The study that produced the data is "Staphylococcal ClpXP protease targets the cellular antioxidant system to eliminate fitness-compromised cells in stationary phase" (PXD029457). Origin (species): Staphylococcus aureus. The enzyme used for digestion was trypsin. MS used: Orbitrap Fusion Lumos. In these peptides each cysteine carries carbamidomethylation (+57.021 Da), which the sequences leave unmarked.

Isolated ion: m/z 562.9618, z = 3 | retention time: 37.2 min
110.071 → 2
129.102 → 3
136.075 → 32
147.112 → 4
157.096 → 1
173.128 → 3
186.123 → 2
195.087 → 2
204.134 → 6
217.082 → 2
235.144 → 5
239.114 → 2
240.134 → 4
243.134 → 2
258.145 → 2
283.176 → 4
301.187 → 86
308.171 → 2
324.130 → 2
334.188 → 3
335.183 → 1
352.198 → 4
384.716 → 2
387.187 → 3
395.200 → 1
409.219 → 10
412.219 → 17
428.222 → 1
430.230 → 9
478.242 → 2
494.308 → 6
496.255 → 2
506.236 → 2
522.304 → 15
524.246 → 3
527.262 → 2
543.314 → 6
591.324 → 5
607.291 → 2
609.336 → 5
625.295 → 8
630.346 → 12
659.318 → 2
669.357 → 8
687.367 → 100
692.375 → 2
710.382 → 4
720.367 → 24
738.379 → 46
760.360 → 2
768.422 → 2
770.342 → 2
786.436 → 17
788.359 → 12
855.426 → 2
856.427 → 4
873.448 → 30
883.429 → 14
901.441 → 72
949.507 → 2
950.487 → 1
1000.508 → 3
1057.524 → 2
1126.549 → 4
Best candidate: ITHGISEYVGSIEPGK
Probability correct: 99%
Mods: none
Formula: C75H119N19O25
Error: +0.7 ppm
Share of listed intensity explained: 91%
Cleavages seen: 13 of 15
Cleavage: one end was not made by the enzyme
Residues the ladder does not order: I1-H3
Peak identities: 110.07: imm(H), 129.10: y1-H2O+, 136.08: imm(Y), 147.11: y1+, 157.10: int. VG, 186.12: y2-H2O+, 195.09: int. HG, 204.13: y2+, 217.08: int. SE, 239.11: int. TH, 240.13: int. GIS-H2O, 243.13: int. IE, 258.15: int. GIS, 283.18: y3-H2O+, 301.19: y3+, 308.17: int. HGI, 334.19: b3-H2O+, 335.18: y7-H2O++, 352.20: b3+, 384.72: y8-H2O++, 387.19: int. GISE, 409.22: b4+, 412.22: y4-H2O+, 430.23: y4+, 494.31: a5+, 522.30: b5+, 543.31: y5+, 591.32: b6-H2O+, 609.34: b6+, 630.35: y6+, 669.36: y7-H2O+, 687.37: y7+, 710.38: a7+, 720.37: b7-H2O+, 738.38: b7+, 768.42: y8-H2O+, 786.44: y8+, 873.45: a8+, 883.43: b8-H2O+, 901.44: b8+, 949.51: y9+, 1000.51: b9+, 1057.52: b10+, 1126.55: b11-H2O+